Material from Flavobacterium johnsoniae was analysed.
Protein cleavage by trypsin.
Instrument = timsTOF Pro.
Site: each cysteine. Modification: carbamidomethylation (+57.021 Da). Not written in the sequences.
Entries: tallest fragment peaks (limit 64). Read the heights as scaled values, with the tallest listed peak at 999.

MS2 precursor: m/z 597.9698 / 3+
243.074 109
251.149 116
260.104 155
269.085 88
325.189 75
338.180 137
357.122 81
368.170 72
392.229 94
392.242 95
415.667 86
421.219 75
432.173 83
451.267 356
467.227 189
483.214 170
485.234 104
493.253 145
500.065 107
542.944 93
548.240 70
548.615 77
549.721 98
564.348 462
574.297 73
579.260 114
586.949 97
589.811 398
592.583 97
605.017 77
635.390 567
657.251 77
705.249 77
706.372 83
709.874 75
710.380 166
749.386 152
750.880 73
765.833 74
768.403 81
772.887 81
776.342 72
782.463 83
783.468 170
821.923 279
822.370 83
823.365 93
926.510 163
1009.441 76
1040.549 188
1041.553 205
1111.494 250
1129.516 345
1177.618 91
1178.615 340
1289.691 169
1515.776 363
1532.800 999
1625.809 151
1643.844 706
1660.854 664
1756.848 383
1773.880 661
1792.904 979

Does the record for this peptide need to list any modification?
No, none to report.

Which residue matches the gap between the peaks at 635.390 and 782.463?
The spacing comes out at 147.073. That corresponds to phenylalanine (F), residue mass 147.068.

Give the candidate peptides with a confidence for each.
MQNQLHNGSFAILYR
Reliability: secure, 99%

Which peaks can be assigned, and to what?
mz,ion
1532.800,y13
1643.844,y14-NH3
1660.854,y14
635.390,y5
564.348,y4
1515.776,y13-NH3
451.267,y3
821.923,y14-H2O++
1041.553,y9 13C
1040.549,y9
926.510,y8
260.104,b2
493.253,internal-NQLH
338.180,y2
251.149,internal-LH
579.260,b10++
1177.618,y10
782.463,y6
357.122,b3-NH3
709.874,y12++
368.170,b6-NH3++

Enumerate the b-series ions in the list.
b2 and b10.